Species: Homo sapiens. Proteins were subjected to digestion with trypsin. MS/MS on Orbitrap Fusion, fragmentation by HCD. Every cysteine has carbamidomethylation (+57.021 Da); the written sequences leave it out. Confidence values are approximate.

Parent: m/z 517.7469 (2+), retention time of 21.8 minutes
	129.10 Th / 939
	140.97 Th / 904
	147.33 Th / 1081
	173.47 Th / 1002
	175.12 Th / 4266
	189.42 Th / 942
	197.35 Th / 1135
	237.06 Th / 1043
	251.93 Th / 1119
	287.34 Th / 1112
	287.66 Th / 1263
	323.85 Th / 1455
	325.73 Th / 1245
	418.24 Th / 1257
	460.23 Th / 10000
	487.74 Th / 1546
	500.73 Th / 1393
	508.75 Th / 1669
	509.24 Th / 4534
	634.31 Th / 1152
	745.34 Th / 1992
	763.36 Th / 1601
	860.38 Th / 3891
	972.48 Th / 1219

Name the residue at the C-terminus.
Arginine, written R.

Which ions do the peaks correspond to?
175.12 = y1 +R, 418.24 = y3 +KD, 634.31 = y5 +SE, 763.36 = y6 +E, 460.23 = y7(2+) +R, 745.34 = b6, 860.38 = b7 +D, 508.75 = precursor-18(2+), 509.24 = precursor-17(2+)

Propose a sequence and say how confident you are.
* DRESEKDR - almost certain

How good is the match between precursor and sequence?
Computed m/z 517.7467, giving +0.4 ppm error.

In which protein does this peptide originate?
Pre-mRNA-processing factor 40 homolog A (PRPF40A, O75400), residues 900 to 907.

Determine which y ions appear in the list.
y1, y3, y5, y6 and y7.